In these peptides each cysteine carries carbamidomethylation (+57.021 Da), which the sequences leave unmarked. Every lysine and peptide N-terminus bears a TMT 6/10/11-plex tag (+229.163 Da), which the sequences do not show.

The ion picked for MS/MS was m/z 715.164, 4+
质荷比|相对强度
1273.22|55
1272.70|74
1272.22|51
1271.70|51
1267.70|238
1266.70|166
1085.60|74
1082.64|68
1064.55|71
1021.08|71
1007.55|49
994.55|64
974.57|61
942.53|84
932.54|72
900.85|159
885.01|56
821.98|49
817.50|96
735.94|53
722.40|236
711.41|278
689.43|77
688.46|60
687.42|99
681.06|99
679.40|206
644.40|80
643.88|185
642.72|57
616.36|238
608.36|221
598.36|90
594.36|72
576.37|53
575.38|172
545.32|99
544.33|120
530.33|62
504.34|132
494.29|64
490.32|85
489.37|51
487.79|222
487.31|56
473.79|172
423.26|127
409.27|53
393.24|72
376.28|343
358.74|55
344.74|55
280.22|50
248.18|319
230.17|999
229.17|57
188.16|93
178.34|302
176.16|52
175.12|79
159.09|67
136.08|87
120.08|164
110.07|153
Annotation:
- y1+ +K, 376.28
- y2+ +Q, 504.34
- y3+ +A, 575.38
- y4+ +I, 688.46
- y5+ +E, 817.50
- y6+ +D, 932.54
- y13++, 821.98
- b2++ +KE, 358.74
- b3++ +E, 423.26
- b4+ +E, 974.57
- b4++, 487.79
- b5++ +L, 544.33
- b6++ +Q, 608.36
- b7++ +A, 643.88
- b8++ +A, 679.40
- b9++ +L, 735.94
- b13+++, 642.72
- b14++ +D, 1021.08
- b14+++, 681.06
- b15++ +E, 1085.60
- y2-NH3+, 487.31
- intact tag, 230.17
Putative IDs: {"KEEELQAALARLDDEIAQK": "99%"}
Elemental formula: C116[13C]12H216N29[15N]3O40 | Theoretical neutral mass: 2856.6165 Da | Bond coverage: 14 of 18 | Taxon: Homo sapiens

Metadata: The sample was taken from Homo sapiens. Sample conditions: material: lower extremity artery. Digested with trypsin. Fragmentation by HCD; spectra measured on TripleTOF 5600.